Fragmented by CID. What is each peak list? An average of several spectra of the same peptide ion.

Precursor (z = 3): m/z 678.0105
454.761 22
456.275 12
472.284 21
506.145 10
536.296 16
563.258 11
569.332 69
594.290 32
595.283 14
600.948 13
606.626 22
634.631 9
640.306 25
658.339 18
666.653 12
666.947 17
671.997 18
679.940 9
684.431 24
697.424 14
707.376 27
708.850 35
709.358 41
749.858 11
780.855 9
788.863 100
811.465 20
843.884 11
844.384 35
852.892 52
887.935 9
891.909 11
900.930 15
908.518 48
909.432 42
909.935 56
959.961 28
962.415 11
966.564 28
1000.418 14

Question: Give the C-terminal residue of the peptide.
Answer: That is arginine (R).

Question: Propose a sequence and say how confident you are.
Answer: LTLQC[Carbamidomethyl]TEDYPNKPPTVR
Confidence: 99%
Close rivals: none

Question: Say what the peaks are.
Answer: 454.761 (y8++) | 456.275 (b4) | 472.284 (y4) | 506.145 (int(C[Carbamidomethyl]TED)) | 536.296 (y9++) | 569.332 (y5) | 606.626 (y15+++) | 640.306 (y16+++) | 671.997 (p-H2O+++) | 697.424 (y6) | 708.850 (y12++) | 709.358 (y12++ isotope) | 780.855 (b13++) | 788.863 (y13++) | 811.465 (y7) | 843.884 (y14-H2O++) | 844.384 (y14-NH3++) | 852.892 (y14++) | 900.930 (y15-NH3++) | 908.518 (y8) | 909.432 (y15++) | 909.935 (y15++ isotope) | 959.961 (y16++)